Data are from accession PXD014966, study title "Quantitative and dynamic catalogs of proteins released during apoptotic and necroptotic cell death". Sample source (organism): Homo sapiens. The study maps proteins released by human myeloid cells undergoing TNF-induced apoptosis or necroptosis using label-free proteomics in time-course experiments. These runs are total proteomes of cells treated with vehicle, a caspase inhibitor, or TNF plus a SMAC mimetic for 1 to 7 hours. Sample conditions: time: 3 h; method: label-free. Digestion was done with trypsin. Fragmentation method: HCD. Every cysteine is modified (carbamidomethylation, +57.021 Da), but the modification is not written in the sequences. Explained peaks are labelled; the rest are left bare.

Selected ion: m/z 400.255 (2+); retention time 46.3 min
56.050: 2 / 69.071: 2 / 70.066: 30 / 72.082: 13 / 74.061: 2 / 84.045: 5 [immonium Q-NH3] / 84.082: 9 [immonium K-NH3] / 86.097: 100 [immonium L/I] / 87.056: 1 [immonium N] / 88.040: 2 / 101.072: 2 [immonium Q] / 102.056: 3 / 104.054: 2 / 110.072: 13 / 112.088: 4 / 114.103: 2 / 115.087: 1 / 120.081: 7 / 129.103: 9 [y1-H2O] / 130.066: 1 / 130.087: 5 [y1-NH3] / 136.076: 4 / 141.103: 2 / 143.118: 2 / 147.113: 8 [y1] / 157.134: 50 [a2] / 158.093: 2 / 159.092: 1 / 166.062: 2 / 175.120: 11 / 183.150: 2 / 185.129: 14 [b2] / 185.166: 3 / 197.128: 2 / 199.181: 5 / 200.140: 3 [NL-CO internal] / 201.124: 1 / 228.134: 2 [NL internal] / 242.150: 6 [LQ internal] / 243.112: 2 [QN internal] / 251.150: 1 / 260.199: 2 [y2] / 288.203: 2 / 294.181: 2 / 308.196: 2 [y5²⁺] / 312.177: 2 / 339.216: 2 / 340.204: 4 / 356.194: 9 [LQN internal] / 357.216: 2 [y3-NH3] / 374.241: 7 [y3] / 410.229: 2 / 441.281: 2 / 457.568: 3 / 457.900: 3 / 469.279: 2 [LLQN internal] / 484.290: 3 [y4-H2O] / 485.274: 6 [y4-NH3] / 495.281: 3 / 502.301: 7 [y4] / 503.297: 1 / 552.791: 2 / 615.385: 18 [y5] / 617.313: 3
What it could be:
1) ALLQNLK | firm
Formula: C36H66N10O10; Calculated monoisotopic mass: 798.4963 Da; Intensity explained: 65%; Bonds covered: 5 of 6; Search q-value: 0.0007; Species: Homo sapiens; Measured neutral mass: 798.495 Da